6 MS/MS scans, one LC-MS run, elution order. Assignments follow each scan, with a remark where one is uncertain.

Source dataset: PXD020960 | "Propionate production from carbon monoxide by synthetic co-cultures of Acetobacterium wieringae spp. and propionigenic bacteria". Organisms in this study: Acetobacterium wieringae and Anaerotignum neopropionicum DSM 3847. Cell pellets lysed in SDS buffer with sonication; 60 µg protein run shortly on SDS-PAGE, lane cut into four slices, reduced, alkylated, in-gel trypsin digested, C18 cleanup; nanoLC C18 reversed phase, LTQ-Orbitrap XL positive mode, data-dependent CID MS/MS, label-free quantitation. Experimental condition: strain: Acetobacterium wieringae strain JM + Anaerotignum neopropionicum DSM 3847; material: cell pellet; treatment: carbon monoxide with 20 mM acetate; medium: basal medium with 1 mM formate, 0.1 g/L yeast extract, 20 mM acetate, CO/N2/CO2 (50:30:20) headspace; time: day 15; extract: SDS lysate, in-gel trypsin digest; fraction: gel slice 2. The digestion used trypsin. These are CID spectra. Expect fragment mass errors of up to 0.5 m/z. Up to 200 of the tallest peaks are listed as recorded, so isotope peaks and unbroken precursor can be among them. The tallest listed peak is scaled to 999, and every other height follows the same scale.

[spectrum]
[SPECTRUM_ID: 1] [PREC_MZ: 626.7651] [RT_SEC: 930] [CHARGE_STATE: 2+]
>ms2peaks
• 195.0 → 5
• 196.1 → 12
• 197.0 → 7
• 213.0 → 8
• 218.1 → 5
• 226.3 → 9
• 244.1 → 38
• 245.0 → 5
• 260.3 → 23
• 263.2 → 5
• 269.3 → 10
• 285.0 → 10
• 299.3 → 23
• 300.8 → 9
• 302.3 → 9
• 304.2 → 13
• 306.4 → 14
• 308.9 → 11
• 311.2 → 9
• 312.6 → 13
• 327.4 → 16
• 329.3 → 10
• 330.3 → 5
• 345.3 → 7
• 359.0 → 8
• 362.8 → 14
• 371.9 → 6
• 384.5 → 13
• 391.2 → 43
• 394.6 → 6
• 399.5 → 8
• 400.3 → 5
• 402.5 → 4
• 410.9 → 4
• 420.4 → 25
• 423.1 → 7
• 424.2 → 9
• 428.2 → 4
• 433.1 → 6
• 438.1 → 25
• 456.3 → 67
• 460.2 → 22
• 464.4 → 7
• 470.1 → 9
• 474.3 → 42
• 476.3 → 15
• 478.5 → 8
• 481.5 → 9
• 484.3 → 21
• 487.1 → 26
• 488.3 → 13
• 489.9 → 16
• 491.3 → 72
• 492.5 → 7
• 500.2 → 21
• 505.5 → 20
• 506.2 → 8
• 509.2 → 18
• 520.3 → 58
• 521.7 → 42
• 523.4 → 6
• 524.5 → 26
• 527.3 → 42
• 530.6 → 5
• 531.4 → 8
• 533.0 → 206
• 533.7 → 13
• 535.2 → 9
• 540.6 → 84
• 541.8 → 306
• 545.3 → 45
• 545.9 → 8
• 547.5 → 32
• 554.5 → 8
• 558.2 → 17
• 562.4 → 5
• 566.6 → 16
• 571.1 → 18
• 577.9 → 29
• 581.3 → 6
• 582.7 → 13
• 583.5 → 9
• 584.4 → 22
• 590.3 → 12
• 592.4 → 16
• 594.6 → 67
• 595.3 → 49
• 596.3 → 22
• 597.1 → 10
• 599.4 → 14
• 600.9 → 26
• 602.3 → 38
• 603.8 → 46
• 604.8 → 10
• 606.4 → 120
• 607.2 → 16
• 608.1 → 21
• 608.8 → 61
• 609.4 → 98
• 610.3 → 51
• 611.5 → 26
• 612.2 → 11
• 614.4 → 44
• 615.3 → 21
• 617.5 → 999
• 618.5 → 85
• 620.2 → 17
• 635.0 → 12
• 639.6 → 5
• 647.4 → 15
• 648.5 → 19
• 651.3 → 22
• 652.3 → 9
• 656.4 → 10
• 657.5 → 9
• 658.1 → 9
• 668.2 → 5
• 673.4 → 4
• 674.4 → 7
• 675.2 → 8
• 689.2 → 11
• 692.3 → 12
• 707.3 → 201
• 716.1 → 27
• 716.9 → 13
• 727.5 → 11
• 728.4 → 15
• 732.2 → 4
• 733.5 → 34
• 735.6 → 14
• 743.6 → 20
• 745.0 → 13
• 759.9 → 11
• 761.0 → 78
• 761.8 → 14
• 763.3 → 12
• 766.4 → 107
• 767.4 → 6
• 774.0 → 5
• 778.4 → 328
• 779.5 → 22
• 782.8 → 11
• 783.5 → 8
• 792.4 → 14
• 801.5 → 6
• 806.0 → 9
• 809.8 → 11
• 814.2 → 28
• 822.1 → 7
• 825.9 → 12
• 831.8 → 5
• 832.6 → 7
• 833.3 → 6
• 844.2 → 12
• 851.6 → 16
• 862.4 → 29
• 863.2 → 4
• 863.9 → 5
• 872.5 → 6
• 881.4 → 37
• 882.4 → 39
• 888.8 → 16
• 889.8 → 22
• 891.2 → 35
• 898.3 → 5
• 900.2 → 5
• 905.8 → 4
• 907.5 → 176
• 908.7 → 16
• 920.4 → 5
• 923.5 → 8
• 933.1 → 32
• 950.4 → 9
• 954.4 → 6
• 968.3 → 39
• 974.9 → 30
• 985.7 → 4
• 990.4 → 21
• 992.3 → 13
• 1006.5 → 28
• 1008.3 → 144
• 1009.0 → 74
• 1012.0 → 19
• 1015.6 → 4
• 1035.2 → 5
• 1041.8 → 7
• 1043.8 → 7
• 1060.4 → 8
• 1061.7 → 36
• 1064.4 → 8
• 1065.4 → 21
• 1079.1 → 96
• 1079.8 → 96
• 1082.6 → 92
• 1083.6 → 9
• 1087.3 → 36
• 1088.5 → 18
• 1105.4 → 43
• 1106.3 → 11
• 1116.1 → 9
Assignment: no reliable match

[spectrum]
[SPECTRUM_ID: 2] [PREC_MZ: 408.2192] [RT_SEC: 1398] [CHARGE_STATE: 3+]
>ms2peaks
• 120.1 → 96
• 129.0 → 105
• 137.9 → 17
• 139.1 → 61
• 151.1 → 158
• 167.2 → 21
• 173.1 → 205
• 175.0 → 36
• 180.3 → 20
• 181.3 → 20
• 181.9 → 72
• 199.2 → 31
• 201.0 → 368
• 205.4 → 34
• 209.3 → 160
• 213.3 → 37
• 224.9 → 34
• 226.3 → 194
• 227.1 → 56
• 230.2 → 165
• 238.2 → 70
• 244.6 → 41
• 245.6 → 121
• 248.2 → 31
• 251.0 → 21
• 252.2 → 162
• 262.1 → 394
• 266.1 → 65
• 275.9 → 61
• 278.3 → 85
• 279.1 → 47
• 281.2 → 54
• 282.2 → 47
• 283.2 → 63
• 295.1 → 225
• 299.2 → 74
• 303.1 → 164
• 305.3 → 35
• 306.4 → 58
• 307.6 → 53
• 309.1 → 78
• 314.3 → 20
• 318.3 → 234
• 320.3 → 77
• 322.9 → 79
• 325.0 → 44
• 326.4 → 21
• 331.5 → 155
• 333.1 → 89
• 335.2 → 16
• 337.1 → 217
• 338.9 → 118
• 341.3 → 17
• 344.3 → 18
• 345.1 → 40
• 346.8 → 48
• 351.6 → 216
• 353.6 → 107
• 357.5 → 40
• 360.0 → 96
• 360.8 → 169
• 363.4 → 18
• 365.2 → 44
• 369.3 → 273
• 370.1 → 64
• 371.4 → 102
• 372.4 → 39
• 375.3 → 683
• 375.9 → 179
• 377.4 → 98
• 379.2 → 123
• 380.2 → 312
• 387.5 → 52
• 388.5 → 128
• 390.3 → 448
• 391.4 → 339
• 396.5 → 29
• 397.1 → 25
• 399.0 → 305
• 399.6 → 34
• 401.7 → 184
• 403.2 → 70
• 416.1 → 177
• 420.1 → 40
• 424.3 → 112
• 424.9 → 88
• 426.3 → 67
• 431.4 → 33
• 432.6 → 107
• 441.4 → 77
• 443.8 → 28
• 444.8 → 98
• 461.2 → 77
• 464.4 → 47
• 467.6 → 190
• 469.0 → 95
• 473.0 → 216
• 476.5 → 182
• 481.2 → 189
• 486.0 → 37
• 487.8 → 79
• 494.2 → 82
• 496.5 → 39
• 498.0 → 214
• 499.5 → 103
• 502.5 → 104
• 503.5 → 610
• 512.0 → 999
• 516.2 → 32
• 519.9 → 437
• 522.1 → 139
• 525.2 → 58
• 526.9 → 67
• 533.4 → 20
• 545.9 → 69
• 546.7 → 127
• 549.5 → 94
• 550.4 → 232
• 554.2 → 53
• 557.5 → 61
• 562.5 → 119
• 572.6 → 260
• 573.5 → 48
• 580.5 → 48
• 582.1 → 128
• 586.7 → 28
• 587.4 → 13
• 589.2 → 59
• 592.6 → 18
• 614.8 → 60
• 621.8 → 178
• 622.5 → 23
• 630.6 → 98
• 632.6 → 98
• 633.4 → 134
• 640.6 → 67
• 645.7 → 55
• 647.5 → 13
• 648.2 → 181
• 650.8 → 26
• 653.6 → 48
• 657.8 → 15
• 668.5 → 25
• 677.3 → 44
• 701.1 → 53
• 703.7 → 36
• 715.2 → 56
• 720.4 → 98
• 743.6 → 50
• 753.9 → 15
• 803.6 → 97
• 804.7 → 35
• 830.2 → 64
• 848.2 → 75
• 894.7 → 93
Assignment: SLKFDEQLSR (confidence 90%)
Interpreted peaks: 120.1 = Imm-F | 173.1 = a2 | 201.0 = b2 | 262.1 = y2 | 360.8 = b6++ | 375.3 = y3 | 424.9 = b7++ | 481.2 = b8++ | 503.5 = y4 | 512.0 = y8++ | 720.4 = b6

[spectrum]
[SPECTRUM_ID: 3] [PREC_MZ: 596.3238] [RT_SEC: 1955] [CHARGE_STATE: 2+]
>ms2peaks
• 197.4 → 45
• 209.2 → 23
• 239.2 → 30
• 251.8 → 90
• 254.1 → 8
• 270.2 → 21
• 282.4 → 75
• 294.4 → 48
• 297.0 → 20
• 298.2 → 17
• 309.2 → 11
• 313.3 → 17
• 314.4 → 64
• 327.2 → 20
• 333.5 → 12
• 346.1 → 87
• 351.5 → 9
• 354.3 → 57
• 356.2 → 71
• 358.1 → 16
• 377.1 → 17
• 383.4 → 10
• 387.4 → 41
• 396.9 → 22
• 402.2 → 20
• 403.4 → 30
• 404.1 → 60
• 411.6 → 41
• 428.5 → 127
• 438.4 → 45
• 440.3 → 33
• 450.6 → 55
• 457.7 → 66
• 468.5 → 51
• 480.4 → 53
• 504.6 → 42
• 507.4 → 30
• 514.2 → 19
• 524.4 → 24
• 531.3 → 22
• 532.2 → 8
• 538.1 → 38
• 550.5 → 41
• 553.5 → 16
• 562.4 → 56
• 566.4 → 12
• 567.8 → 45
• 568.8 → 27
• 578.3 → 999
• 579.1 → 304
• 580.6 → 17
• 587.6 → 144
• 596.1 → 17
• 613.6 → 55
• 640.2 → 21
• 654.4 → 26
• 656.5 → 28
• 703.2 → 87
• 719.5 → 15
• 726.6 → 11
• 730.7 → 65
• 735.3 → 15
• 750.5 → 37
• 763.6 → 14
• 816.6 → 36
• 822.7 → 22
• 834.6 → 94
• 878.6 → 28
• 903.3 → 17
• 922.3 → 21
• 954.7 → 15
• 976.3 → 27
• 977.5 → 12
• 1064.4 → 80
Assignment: no confident match

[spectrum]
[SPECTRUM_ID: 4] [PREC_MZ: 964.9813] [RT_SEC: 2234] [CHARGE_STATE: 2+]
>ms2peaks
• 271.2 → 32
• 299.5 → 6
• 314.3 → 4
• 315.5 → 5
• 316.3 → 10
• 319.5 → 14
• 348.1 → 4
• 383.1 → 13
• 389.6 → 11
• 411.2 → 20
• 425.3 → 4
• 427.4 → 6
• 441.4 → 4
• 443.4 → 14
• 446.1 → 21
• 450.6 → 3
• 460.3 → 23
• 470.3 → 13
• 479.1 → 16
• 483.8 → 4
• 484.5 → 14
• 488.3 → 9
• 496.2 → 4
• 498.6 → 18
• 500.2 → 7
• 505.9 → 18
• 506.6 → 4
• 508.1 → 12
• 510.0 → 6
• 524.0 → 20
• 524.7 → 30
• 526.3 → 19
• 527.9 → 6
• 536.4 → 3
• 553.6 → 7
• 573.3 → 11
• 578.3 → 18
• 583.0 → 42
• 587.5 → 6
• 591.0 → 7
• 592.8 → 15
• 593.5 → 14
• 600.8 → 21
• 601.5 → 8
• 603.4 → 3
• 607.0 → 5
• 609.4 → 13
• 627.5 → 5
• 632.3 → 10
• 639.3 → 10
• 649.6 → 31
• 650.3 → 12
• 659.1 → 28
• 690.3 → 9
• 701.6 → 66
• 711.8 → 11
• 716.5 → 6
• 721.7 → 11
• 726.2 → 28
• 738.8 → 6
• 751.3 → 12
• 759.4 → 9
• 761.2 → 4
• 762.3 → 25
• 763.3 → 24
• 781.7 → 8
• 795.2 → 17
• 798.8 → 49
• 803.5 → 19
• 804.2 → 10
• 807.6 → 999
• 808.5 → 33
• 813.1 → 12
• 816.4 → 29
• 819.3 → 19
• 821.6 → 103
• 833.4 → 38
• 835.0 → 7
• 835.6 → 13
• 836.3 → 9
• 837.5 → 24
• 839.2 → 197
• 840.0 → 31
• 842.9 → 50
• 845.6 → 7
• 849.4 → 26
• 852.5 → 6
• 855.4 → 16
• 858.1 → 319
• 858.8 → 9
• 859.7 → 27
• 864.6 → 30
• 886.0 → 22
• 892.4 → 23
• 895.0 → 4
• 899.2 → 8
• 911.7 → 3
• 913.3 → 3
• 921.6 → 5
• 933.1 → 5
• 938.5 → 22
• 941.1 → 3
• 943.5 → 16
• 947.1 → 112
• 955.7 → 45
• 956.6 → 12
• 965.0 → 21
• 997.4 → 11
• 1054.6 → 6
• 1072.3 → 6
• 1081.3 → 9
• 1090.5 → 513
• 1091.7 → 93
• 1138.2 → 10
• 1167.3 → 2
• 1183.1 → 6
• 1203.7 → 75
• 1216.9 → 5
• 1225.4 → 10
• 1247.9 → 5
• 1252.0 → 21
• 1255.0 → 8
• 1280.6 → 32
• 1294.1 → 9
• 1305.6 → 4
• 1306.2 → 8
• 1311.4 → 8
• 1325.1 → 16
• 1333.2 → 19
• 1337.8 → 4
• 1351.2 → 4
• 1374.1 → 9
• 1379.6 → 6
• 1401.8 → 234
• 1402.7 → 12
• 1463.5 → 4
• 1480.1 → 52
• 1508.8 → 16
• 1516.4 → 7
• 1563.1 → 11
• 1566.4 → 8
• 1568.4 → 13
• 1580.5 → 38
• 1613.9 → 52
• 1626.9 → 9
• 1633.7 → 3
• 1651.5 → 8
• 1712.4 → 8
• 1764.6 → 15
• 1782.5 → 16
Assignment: no confident match

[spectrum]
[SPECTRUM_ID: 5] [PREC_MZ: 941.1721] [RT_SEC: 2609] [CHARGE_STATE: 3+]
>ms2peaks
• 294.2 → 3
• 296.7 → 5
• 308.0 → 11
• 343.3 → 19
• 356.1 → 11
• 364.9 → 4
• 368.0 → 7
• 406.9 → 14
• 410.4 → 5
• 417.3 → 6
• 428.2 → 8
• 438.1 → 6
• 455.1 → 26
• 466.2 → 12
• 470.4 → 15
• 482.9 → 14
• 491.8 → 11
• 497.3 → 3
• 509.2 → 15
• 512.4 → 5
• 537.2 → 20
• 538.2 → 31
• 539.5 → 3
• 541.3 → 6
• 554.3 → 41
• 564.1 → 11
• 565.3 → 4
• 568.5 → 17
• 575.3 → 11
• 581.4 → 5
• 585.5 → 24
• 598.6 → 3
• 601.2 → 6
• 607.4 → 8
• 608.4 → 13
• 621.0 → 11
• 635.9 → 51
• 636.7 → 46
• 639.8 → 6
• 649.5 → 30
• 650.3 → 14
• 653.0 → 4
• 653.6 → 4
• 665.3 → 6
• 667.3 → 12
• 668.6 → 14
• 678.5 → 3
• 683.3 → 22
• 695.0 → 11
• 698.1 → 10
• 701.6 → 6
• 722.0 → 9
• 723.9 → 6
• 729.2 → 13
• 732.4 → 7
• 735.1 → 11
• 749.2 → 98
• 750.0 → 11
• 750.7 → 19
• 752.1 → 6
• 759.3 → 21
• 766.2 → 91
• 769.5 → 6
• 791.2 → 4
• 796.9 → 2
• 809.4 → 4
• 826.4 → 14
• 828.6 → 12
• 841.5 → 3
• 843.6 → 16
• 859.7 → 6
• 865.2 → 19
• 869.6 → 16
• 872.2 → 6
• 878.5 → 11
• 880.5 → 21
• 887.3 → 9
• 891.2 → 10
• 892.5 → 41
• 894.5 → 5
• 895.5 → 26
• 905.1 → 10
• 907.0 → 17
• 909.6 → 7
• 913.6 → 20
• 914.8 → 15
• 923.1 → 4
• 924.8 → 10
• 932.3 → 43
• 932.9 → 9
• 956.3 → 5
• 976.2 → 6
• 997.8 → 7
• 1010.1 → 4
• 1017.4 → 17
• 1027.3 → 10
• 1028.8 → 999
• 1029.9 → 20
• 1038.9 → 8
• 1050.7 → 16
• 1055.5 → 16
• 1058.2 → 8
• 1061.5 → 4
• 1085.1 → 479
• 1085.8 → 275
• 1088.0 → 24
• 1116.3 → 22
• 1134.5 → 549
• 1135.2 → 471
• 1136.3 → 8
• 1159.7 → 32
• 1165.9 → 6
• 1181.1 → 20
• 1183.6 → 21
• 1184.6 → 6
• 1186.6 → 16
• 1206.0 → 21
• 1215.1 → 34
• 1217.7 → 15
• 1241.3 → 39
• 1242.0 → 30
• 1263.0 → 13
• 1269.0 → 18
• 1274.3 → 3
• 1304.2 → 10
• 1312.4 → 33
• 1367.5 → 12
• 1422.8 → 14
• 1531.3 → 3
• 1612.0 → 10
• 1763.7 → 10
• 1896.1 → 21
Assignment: VVAANVVIPADGQEAIDAATEKIEAAQK (confidence 90%)
Interpreted peaks: 455.1 = b5 | 554.3 = b6 | 749.2 = b8-NH3 | 750.0 = b8-NH3 iso1 | 766.2 = b8 or b16-NH3++ | 1028.8 = y20++ | 1085.1 = y21++ | 1134.5 = y22++ | 1159.7 = y11 | 1241.3 = y24++ | 1312.4 = y26++

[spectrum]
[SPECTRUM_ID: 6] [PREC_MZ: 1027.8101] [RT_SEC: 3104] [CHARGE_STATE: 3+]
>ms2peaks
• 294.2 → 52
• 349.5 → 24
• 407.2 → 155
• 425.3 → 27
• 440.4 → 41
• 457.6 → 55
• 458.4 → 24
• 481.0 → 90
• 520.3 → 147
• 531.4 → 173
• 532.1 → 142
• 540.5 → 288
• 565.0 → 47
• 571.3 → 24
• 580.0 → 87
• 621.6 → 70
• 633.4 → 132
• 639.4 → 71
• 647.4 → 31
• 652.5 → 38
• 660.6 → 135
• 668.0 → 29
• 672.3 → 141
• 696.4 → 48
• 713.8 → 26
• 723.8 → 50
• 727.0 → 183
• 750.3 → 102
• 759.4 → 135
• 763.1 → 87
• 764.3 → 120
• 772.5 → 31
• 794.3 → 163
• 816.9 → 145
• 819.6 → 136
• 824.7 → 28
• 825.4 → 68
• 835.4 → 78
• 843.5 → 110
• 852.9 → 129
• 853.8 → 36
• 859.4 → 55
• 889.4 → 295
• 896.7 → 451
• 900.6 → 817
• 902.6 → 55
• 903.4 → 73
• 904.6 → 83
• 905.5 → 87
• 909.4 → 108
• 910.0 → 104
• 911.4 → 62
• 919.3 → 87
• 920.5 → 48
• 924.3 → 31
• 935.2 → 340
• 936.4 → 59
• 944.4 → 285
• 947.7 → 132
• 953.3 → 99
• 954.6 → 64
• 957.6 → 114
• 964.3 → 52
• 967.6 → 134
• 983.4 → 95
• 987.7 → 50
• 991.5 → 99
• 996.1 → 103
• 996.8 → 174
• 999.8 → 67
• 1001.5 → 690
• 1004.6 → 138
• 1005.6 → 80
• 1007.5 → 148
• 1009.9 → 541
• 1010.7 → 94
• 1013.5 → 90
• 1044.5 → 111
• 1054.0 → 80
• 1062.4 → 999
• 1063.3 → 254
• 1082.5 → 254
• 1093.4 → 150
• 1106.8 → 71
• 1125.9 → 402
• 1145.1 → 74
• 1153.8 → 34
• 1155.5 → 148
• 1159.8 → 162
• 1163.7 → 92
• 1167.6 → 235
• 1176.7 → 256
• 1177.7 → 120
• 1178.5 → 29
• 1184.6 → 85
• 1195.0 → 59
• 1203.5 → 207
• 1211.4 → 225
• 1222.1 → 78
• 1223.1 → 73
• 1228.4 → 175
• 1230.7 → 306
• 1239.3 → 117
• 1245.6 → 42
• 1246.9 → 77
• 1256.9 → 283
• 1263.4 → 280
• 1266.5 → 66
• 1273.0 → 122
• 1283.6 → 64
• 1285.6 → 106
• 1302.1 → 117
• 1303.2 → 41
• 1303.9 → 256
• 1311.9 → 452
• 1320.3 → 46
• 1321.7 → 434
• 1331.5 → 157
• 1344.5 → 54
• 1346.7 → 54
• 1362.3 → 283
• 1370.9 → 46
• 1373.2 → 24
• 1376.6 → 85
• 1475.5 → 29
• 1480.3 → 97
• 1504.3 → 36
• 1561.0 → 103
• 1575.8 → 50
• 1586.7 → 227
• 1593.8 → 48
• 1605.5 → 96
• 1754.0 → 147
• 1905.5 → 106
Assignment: ETGATGSEYADYVMETLSNPNLDAIYEK (confidence 90%)
Interpreted peaks: 532.1 = y9++ | 896.7 = b9 | 910.0 = b17++ or y16-H2O++ | 919.3 = y16++ | 967.6 = b10 | 1001.5 = b19-H2O++ | 1062.4 = y9 | 1063.3 = y9 iso1 | 1082.5 = b11 | 1163.7 = b22-H2O++ | 1176.7 = y10 | 1177.7 = y10 iso1 | 1245.6 = b12 | 1256.9 = b24-H2O++ | 1311.9 = y23++ | 1321.7 = b25++ | 1344.5 = b13 | 1362.3 = y24++ | 1376.6 = y12 | 1475.5 = b14